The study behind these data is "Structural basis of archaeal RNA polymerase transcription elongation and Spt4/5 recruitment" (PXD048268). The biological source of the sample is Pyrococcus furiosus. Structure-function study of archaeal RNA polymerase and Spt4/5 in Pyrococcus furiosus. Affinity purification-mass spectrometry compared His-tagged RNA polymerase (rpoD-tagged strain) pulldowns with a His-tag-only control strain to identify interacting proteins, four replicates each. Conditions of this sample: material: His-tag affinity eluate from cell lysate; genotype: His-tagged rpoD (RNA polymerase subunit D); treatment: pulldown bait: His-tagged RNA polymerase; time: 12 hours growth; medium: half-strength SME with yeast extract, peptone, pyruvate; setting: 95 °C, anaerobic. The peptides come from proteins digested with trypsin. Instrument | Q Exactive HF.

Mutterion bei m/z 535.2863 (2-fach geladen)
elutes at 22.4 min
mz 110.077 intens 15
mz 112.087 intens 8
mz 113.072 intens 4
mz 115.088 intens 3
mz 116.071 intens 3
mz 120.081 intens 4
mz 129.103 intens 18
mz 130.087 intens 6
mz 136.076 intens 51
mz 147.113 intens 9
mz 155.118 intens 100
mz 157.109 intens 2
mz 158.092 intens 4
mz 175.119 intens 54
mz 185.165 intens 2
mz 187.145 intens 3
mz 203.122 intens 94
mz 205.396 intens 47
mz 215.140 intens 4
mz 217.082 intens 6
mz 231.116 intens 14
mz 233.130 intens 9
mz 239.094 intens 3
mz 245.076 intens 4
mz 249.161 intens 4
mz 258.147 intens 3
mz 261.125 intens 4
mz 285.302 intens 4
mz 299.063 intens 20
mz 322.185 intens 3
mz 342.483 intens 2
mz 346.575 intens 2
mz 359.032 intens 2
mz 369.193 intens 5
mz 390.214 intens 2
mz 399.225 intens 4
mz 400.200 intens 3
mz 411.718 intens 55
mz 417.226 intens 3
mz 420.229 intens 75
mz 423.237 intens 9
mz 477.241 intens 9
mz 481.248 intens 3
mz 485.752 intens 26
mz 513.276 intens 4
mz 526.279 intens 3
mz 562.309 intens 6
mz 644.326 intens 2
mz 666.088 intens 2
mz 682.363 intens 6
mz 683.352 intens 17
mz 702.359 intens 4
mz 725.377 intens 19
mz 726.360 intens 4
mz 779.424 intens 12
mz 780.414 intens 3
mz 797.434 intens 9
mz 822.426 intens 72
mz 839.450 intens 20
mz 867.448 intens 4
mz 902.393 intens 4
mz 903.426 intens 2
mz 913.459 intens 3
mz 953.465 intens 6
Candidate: VMPYRTFR
Est. probability: 95%
Chemical formula: C49H76N14O11S | Error: +3.9 ppm | Bonds covered: 5 of 7 | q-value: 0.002 | Precursor neutral mass: 1068.558 Da
Annotated peaks:
m/z 175.119: y1
m/z 322.185: y2
m/z 423.237: y3
m/z 839.450: y6
m/z 420.229: y6^2+
m/z 485.752: y7^2+
m/z 231.116: b2
m/z 157.109: y1-H2O
m/z 158.092: y1-NH3
m/z 562.309: y4-NH3
m/z 725.377: y5-NH3
m/z 822.426: y6-NH3
m/z 411.718: y6-NH3^2+
m/z 953.465: y7-NH3
m/z 477.241: y7-NH3^2+
m/z 203.122: a2
m/z 526.279: precursor-H2O^2+
m/z 233.130: int. PY-CO
m/z 261.125: int. PY
m/z 417.226: int. PYR
m/z 112.087: imm. R-NH3
m/z 120.081: imm. F
m/z 136.076: imm. Y